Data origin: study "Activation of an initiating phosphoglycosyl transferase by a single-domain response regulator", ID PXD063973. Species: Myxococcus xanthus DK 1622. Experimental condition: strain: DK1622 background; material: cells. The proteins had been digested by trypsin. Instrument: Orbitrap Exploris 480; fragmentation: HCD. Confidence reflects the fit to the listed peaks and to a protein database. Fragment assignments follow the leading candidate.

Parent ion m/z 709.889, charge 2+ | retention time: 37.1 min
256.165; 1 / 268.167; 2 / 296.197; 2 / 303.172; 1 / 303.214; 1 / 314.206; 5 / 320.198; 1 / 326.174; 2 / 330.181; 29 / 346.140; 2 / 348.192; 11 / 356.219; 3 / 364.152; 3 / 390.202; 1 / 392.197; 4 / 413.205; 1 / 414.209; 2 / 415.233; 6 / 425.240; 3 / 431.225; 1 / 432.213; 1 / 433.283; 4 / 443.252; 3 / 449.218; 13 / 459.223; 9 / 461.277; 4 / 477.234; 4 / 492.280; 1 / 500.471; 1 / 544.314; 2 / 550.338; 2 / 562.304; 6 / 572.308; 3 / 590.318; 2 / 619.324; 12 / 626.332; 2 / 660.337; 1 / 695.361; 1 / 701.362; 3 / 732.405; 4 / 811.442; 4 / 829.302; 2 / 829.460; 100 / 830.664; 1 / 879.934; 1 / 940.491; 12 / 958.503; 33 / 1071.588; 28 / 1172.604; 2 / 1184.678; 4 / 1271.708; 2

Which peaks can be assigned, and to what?
y4+: 392.197
y5+: 449.218
y6+: 562.304
y7+: 619.324
y8+: 732.405
y9+: 829.460
y9++: 415.233
y10+: 958.503
y11+: 1071.588
y12+: 1184.678
y13+: 1271.708
b3+: 348.192
b4+: 461.277
b5+: 590.318
y10-H2O+: 940.491
b3-H2O+: 330.181
b5-H2O+: 572.308
a3+: 320.198
a4+: 433.283
int. PLG: 268.167
int. SIL-H2O: 296.197
int. SIL: 314.206
int. ILE: 356.219
int. SILE: 443.252

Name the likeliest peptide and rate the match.
FSILEPLGIGGMGK
Reliability: secure, 99%
Other possibilities: none close

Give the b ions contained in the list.
b3, b4 and b5.

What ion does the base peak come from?
m/z 829.460 corresponds to y9+, i.e. the last 9 residues (PLGIGGMGK), charge 1+.